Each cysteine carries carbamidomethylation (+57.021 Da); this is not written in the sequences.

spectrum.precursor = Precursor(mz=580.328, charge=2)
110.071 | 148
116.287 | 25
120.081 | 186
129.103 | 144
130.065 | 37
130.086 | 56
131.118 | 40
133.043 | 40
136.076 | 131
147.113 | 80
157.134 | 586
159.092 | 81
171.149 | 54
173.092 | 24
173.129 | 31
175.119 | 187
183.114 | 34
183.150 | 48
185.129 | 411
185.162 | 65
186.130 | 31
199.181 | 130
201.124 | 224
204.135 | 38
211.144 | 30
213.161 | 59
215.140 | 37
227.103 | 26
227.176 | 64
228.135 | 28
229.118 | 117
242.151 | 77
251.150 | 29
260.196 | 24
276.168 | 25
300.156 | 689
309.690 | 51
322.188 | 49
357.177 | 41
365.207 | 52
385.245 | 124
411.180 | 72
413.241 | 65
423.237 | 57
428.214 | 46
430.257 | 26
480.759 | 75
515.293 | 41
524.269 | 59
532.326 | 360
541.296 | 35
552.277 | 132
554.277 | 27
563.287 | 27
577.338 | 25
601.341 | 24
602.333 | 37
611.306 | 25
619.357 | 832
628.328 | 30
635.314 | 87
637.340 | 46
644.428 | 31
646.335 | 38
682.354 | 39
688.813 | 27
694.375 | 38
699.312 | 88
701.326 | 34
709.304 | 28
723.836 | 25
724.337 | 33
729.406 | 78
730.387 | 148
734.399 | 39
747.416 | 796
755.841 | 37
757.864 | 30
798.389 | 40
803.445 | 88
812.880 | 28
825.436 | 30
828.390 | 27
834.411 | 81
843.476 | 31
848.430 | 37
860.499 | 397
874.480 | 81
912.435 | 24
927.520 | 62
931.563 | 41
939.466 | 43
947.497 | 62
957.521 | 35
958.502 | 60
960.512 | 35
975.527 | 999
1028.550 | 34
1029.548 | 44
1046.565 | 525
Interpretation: IADLQSPLFR, confident
Monoisotopic mass: 1158.6397 Da
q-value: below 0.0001
Observed mass: 1158.641 Da
Order not shown by the fragments: P7-L8
Annotation: 175.119 -> y1+ | 322.188 -> y2+ | 532.326 -> y4+ | 619.357 -> y5+ | 747.416 -> y6+ | 860.499 -> y7+ | 975.527 -> y8+ | 1046.565 -> y9+ | 185.129 -> b2+ | 300.156 -> b3+ | 413.241 -> b4+ | 541.296 -> b5+ | 628.328 -> b6+ | 601.341 -> y5-H2O+ | 602.333 -> y5-NH3+ | 729.406 -> y6-H2O+ | 730.387 -> y6-NH3+ | 365.207 -> y6-H2O++ | 843.476 -> y7-NH3+ | 957.521 -> y8-H2O+ | 958.502 -> y8-NH3+ | 1028.550 -> y9-H2O+ | 524.269 -> b5-NH3+ | 611.306 -> b6-NH3+ | 157.134 -> a2+ | 385.245 -> a4+ | 183.150 -> PL-CO internal | 201.124 -> DL-CO internal | 211.144 -> PL internal | 229.118 -> DL internal | 242.151 -> LQ internal | 357.177 -> DLQ internal | 428.214 -> ADLQ internal | 120.081 -> imm F | 186.130 -> b2+ isotope | 1029.548 -> y9-H2O+ isotope

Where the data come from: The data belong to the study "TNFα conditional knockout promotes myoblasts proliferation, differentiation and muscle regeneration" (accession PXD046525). The sample was sourced from Mus musculus. The sample: material: primary myoblasts; genotype: floxed control (Tnf flox); time: 2 days differentiation; extract: nuclear protein fraction. Digest: trypsin. Instrument used: Orbitrap Exploris 480. Fragmentation used: HCD.